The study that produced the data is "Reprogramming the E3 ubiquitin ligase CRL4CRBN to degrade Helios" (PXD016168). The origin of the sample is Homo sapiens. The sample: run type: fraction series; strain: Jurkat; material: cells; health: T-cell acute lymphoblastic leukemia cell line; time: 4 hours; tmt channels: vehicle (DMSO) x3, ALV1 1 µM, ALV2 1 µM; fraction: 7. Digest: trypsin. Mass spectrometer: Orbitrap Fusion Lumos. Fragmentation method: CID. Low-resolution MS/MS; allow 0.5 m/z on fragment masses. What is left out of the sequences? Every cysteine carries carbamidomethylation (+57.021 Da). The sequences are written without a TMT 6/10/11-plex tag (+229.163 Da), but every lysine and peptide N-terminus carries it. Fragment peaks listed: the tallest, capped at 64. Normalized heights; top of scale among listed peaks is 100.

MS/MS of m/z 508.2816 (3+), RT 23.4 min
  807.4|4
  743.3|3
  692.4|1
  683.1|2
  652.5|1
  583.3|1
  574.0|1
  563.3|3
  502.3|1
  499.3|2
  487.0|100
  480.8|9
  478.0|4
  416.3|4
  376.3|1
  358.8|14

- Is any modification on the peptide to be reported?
  Yes; oxidation on M1.

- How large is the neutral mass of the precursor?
  Result 1521.823 Da; calc: (m/z − 1.00728) × 3.

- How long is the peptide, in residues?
  Peptide length = 9 residues.

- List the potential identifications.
  M[Oxidation]ADEDALRK (confident)

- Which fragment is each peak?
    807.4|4 b5
  743.3|3 unassigned
  692.4|1 b4
  683.1|2 unassigned
  652.5|1 unassigned
  583.3|1 unassigned
  574.0|1 unassigned
  563.3|3 b3
  502.3|1 unassigned
  499.3|2 unassigned
  487.0|100 b7-18^2
  480.8|9 y6^2
  478.0|4 unassigned
  416.3|4 y5^2
  376.3|1 unassigned
  358.8|14 y4^2

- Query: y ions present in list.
  y4, y5 and y6.

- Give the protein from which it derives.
  E3 ubiquitin-protein ligase BRE1A (RNF20, Q5VTR2), residues 695 to 703.

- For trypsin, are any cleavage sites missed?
  1; cleavage was missed after R8.

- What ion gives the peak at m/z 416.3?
  m/z 416.3 is labelled y5^2, which refers to the last 5 residues (DALRK), charge 2+.